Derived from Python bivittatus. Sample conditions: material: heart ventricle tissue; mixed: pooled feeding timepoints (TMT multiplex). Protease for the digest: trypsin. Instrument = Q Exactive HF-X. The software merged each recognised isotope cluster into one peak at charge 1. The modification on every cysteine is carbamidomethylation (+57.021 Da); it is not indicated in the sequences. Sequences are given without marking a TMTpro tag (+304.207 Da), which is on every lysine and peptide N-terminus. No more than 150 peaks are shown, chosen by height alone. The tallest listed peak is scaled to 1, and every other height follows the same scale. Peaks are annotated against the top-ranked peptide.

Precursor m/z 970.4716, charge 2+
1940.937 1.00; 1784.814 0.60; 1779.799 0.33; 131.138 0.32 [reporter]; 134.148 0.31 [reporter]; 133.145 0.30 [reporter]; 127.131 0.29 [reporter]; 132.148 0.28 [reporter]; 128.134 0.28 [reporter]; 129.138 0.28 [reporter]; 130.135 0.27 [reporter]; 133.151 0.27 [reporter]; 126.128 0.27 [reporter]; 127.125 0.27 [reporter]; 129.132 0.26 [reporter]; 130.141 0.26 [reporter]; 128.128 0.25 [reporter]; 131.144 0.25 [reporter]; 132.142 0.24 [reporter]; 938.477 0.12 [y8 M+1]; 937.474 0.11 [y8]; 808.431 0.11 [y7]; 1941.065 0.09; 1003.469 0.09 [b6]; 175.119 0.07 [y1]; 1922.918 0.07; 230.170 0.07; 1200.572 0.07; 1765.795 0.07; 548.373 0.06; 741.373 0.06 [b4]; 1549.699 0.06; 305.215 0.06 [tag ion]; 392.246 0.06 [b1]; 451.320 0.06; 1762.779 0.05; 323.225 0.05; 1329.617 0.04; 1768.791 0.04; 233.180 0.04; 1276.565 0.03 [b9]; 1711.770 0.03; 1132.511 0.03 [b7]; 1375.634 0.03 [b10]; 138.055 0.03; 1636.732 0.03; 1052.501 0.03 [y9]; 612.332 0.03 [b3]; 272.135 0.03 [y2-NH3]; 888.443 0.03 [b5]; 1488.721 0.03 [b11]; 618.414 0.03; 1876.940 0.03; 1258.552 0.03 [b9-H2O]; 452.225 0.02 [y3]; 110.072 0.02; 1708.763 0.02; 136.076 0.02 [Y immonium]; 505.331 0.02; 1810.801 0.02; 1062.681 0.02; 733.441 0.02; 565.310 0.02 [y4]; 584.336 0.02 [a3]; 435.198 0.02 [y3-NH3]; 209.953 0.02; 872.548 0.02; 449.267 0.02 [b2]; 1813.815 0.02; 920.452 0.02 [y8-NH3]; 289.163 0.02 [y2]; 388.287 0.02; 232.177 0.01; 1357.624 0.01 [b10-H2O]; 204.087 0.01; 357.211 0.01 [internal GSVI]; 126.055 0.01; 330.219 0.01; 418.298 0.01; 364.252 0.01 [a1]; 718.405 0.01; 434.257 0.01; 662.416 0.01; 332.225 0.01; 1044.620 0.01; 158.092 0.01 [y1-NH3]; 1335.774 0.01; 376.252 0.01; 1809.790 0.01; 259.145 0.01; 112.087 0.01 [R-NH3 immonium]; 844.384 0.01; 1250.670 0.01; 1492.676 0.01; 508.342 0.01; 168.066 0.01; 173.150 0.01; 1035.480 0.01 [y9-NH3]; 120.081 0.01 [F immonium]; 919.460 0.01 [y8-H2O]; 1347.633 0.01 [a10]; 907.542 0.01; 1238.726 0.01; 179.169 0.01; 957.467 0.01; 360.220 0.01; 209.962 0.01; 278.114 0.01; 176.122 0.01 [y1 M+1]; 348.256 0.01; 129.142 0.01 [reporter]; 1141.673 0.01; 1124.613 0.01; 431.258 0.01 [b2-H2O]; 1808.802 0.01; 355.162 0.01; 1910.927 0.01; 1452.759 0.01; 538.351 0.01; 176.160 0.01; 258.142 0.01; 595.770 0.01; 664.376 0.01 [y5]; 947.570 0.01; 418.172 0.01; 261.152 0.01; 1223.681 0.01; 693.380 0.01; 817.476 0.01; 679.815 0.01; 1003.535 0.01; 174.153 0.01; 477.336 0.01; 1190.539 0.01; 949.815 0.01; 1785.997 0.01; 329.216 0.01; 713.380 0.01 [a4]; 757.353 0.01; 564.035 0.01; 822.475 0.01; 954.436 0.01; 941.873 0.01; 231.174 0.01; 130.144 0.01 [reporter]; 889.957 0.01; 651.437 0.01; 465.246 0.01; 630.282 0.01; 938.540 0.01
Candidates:
1) SGYEFDEGSVIYNR (confidence 99%)
Modified residues: only the fixed ones
Precursor mass error: +0.1 ppm
Bonds covered: 12 of 13
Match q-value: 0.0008
Termini: one end was not made by the enzyme
Order not fixed by the main ion series: G8-S9